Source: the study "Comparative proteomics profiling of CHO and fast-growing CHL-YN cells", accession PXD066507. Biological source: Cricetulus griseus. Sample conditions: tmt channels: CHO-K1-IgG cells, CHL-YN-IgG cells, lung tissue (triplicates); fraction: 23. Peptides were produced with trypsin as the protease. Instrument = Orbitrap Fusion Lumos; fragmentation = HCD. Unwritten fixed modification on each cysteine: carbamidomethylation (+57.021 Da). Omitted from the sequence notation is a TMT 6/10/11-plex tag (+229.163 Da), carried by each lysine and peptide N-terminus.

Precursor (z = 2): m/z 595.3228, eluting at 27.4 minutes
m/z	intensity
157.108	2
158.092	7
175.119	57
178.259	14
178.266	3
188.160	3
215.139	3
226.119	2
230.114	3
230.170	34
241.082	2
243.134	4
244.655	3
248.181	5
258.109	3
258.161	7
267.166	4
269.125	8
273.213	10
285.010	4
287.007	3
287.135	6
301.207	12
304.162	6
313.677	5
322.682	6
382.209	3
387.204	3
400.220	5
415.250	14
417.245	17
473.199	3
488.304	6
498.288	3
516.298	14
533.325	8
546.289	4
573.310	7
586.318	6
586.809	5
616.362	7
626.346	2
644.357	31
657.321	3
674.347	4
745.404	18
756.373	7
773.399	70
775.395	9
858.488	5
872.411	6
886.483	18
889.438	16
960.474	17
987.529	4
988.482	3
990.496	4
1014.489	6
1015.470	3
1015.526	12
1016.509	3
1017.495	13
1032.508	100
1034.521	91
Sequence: ANTQELER
Estimated confidence: high
Other candidates: none close
Chemical formula: C46[13C]4H85N14[15N]O18 | Bond coverage: 7 of 7 | Order not fixed by the main ion series: none
Assignments: 773.399 = b5 | 175.119 = y1 | 230.170 = whole tag | 644.357 = b4 | 886.483 = b6 | 745.404 = a5 | 417.245 = y3 | 889.438 = y7 | 415.250 = b2 | 516.298 = b3 | 301.207 = b1 | 1015.526 = b7 | 273.213 = a1 | 775.395 = y6 | 756.373 = b5-NH3 | 158.092 = y1-NH3 | 616.362 = a4 | 586.318 = precursor-H2O++ | 287.135 = y2-NH3 | 872.411 = y7-NH3 | 304.162 = y2 | 488.304 = a3 | 586.809 = precursor-NH3++ | 858.488 = a6 | 400.220 = y3-NH3 | 243.134 = int. EL | 546.289 = y4 | 674.347 = y5 | 987.529 = a7 | 498.288 = b3-H2O | 258.109 = int. QE | 215.139 = int. EL-CO | 657.321 = y5-NH3 | 230.114 = int. TQ | 473.199 = int. NTQE | 157.108 = y1-H2O | 626.346 = b4-H2O